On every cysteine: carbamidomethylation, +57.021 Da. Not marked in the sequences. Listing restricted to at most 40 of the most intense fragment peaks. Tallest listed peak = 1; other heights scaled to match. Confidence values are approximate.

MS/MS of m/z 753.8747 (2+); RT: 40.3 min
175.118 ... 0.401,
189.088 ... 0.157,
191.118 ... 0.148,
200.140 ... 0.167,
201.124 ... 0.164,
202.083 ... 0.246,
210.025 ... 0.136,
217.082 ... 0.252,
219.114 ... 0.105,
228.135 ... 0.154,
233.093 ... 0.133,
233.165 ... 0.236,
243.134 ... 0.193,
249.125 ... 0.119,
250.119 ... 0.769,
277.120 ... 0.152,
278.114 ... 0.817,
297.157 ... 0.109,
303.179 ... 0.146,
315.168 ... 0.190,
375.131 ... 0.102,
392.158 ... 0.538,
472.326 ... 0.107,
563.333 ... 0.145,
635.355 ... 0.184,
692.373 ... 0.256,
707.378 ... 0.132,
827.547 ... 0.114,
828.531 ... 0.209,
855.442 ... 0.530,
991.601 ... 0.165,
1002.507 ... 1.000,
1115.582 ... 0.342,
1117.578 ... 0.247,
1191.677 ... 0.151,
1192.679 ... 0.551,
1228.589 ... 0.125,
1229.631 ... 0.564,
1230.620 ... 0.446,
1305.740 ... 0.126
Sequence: NYNIFYEFIQR, probability 99%
Mods: none | Elemental formula: C72H99N17O19 | Cleavages seen: 8 of 10 | Neutral mass: 1505.735 Da | Order taken from the database: N1-Y2, F8-I9
Explained peaks:
y1: 175.118
y2: 303.179
y4: 563.333
y5: 692.373
y6: 855.442
y7: 1002.507
y8: 1115.582
y9: 1229.631
b2: 278.114
b3: 392.158
b3-17: 375.131
a2: 250.119
internal NI-28: 200.140
internal NI: 228.135
internal EF-28: 249.125
internal EF: 277.120

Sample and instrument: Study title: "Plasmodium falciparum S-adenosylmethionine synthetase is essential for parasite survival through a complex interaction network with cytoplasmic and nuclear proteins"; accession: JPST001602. Sample conditions: organism: Plasmodium falciparum; strain: NF54; extract: streptavidin pull-down of biotinylated proteins; method: nanoLC-MS/MS Orbitrap Exploris 480 DDA positive mode. Enzyme: trypsin. Fragmentation mode: HCD.